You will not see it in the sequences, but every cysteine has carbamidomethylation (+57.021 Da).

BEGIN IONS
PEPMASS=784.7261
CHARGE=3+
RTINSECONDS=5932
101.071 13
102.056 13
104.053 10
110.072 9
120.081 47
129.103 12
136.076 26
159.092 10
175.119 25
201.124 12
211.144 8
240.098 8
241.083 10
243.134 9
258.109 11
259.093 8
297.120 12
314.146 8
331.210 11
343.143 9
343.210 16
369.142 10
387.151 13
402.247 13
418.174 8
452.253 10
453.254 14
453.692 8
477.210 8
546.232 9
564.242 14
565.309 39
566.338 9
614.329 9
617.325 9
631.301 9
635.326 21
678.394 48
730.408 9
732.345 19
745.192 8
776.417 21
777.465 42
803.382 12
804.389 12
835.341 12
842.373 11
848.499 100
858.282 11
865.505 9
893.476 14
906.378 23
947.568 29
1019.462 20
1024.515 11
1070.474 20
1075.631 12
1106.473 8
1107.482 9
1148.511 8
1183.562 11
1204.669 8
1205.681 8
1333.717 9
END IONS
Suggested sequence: [Carbamyl]-QGQYSPMAIEEQVAVIYAGVR
Match confidence: 99%
Also possible: none in contention
Calculated monoisotopic mass: 2351.1580 Da
Mass error: -0.6 ppm
Bond coverage: 13 of 20
Protein match: ATP synthase F(1) complex subunit alpha, mitochondrial (ATP5F1A, P25705)
Residues: 473-493
Organism: Homo sapiens
Neutral mass: 2351.156 Da
Order not shown by the fragments: Q1-M7, G19-V20
Matched peaks: 175.119 y1; 331.210 y3; 402.247 y4; 565.309 y5; 678.394 y6; 777.465 y7; 848.499 y8; 947.568 y9; 1075.631 y10; 1204.669 y11; 1333.717 y12; 835.341 b7; 906.378 b8; 1019.462 b9; 1148.511 b10; 240.098 internal EQ-H2O; 241.083 internal EE-H2O; 243.134 internal IE; 258.109 internal EQ; 259.093 internal EE; 369.142 internal EEQ-H2O; 387.151 internal EEQ; 101.071 imm(Q); 102.056 imm(E); 104.053 imm(M); 136.076 imm(Y); 1205.681 y11+i

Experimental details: Organism: Homo sapiens. Recorded for this sample: material: kidney tissue; method: LC-MS/MS, Q Exactive HF. The protein sample was treated with trypsin for digestion. Ions fragmented via HCD.